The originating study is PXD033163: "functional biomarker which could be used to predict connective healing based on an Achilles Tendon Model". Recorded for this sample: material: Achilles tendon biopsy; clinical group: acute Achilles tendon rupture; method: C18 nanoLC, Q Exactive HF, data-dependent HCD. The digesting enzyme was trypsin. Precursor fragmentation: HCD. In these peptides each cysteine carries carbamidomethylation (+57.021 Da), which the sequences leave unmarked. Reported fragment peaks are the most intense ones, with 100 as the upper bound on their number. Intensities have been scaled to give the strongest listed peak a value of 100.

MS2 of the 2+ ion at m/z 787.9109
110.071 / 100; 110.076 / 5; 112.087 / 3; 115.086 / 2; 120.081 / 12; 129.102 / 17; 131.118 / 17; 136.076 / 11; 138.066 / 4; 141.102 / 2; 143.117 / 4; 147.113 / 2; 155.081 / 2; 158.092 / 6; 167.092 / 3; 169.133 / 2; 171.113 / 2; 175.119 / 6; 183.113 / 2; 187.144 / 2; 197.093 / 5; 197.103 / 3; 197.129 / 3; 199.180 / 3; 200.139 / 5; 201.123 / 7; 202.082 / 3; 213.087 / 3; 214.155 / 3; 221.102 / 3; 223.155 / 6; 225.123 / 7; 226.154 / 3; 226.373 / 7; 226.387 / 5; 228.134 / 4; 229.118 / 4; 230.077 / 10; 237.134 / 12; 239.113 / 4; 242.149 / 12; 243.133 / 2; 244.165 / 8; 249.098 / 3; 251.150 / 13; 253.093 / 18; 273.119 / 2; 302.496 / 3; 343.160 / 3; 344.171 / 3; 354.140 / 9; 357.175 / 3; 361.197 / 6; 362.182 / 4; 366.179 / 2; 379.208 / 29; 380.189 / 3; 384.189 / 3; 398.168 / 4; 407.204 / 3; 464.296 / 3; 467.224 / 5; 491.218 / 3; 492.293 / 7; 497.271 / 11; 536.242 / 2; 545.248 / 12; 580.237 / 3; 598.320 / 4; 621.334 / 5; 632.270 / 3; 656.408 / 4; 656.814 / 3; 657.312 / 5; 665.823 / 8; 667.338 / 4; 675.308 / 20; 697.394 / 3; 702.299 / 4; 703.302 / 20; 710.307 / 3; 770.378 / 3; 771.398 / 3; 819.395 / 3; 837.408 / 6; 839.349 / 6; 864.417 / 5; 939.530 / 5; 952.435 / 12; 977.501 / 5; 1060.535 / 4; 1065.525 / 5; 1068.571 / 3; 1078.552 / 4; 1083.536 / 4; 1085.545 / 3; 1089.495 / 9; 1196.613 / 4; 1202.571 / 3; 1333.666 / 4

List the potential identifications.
{"LQHLENELTHDII": 0.99}

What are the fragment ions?
110.071 [imm H], 379.208 [b3], 242.149 [b2], 497.271 [y4], 354.140 [int THD], 665.823 [b11^2], 492.293 [b4], 225.123 [b2-NH3], 361.197 [b3-H2O], 621.334 [b5], 977.501 [b8], 467.224 [int LTHD], 1065.525 [y9-H2O], 864.417 [b7], 657.312 [b11-NH3^2], 1060.535 [b9-H2O], 1078.552 [b9], 1333.666 [y11], 1083.536 [y9], 667.338 [y11^2], 598.320 [y5], 1196.613 [y10], 362.182 [b3-NH3], 464.296 [a4], 656.814 [b11-H2O^2], 357.175 [int LEN], 214.155 [a2], 380.189 [int HLE], 366.179 [int HDI]